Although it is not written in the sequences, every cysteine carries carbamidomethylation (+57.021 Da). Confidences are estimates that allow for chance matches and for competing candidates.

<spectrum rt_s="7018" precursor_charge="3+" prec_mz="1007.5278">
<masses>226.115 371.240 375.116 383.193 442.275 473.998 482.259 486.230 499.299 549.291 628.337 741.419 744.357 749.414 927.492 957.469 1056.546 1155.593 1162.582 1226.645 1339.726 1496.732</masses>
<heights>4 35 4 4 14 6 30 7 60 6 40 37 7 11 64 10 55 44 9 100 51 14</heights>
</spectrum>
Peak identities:
ion	m/z
int(GAP)	226.115
y3	371.240
b4	383.193
y4	442.275
b5	482.259
int(AVEW)	486.230
y5	499.299
y6	628.337
y7	741.419
b8	749.414
y8	927.492
y9	1056.546
y10	1155.593
y11	1226.645
y12	1339.726
Peptide: EGVPVPAVYAQNAAAGWIAVEWIEGAPVR
Certainty: 90%
Intensity explained: 91% | From protein: EKC/KEOPS complex subunit BUD32 (SMACR_06510, A0A8S8ZGG4) | Residues: 170-198 | Organism: Sordaria macrospora | Neutral mass: 3019.562 Da | Residues whose order the peaks leave open: E1-P4, P6-V8, Y9-W17, P27-R29

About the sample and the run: The origin of the sample is Sordaria macrospora. Proteolysis: trypsin.